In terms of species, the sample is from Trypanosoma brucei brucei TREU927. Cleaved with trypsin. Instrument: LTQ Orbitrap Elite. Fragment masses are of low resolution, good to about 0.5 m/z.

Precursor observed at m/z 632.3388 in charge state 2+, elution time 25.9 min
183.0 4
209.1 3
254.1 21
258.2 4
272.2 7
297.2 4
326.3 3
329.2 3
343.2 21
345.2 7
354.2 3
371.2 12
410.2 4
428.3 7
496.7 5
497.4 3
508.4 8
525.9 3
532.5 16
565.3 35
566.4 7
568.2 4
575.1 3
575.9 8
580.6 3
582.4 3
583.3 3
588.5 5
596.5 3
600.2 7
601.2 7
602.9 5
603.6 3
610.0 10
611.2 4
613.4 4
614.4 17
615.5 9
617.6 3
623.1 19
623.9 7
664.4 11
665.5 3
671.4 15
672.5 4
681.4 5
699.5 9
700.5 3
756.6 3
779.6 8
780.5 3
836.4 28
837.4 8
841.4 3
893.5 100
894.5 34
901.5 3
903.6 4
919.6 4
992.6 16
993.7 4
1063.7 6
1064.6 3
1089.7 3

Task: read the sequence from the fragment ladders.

With m/z 632.3388 and charge 2+, the precursor has a neutral mass of 1262.663 Da.

From the C-terminus, the y series, with water plus one proton (19.018) as its origin:
y(n) 345.2: +326.2 = a mass that would fit Y + Y
y(n) 508.4: +163.2 = Y
y(n) 565.3: +56.9 = G
y(n) 664.4: +99.1 = V
y(n) 779.6: +115.2 = D
y(n) 836.4: +56.8 = G
y(n) 893.5: +57.1 = G
y(n) 992.6: +99.1 = V
y(n) 1063.7: +71.1 = A
Whole peptide (MH+) minus the last y ion: 200.0 = a gap that fits A + E, or L/I + S, or T + V (order open)

b ladder from the N-terminus, baseline proton = 1.007:
b(n) 272.2: +271.2 = a gap that fits D + R (order open)
b(n) 371.2: +99.0 = V
b(n) 428.3: +57.1 = G
b(n) 699.5: +271.2 = a gap that fits D + R (order open)
b(n) 919.6: +220.1 = a gap that fits G + Y (order open)
b(n) 1089.7: +170.1 = a gap that fits A + V, or G + L/I (order open)
From the final b ion to the full peptide (MH+, water subtracted): 156.0 = R

What the steps support is (200.0 Da)AVGGDVGY(170.1 Da)R; they leave the rest open.

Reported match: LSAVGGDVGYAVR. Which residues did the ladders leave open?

200.0: LS, 200.116 by calculation
170.1: AV, 170.106 by calculation
The whole peptide comes to 1262.662 Da, against 1262.663 measured.

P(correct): 99%
Peak assignments: b3-H2O (254.1), b3 (272.2), a4 (343.2), y3 (345.2), b4 (371.2), b5-H2O (410.2), b5 (428.3), y4 (508.4), y11^2+ (532.5), y5 (565.3), y5 13C (566.4), y12^2+ (575.9), b7-H2O (582.4), precursor-H2O^2+ (623.1), y6 (664.4), y6 13C (665.5), a8 (671.4), b8-H2O (681.4), b8 (699.5), b8 13C (700.5), y7 (779.6), y7 13C (780.5), y8 (836.4), y8 13C (837.4), y9 (893.5), y9 13C (894.5), b10-H2O (901.5), b10 (919.6), y10 (992.6), y10 13C (993.7), y11 (1063.7), y11 13C (1064.6), b12 (1089.7)